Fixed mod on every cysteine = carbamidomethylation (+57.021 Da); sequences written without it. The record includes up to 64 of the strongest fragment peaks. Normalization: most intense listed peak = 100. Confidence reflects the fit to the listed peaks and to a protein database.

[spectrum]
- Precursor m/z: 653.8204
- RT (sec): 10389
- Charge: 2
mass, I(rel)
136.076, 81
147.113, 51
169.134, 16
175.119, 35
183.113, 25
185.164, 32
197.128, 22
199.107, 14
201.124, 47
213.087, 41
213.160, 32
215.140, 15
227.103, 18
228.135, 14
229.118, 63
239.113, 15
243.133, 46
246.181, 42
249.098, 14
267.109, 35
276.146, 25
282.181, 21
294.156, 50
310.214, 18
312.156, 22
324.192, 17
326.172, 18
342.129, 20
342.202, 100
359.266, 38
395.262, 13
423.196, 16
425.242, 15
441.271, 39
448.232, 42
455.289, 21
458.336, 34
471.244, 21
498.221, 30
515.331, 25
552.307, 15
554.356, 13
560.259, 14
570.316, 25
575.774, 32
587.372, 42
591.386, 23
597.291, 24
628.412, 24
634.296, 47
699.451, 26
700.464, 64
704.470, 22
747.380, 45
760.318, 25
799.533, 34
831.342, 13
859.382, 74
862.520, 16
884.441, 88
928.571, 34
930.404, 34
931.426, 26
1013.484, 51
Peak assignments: y1 = 175.119, b3-H2O = 276.146, b3 = 294.156, b4 = 423.196, y3 = 448.232, b5 = 560.259, y9++ = 575.774, y5 = 634.296, y6 = 747.380, y7 = 884.441, y8 = 1013.484
First choice: GVHEHIADICR
Confidence: confident, 99%
Other contenders: none found
Modifications: only the fixed ones; Chemical formula: C54H87N19O17S; Theoretical neutral mass: 1305.6248 Da; Mass error: +1.1 ppm; Bonds covered: 7 of 10; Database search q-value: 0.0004; Species: Cupriavidus metallidurans; Neutral mass: 1305.626 Da; Cleavage: one end was not made by the enzyme; Order taken from the database: G1-V2, A7-D8, I9-C10

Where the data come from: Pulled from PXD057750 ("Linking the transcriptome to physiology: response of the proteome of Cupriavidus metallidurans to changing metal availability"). Derived from Cupriavidus metallidurans CH34. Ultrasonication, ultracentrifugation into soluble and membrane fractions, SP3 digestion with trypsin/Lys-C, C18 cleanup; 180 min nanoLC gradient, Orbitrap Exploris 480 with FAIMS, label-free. Sample conditions: medium: Tris-buffered mineral salt medium with sodium gluconate. For digestion, trypsin was used. Which instrument and fragmentation? Orbitrap Exploris 480 and HCD.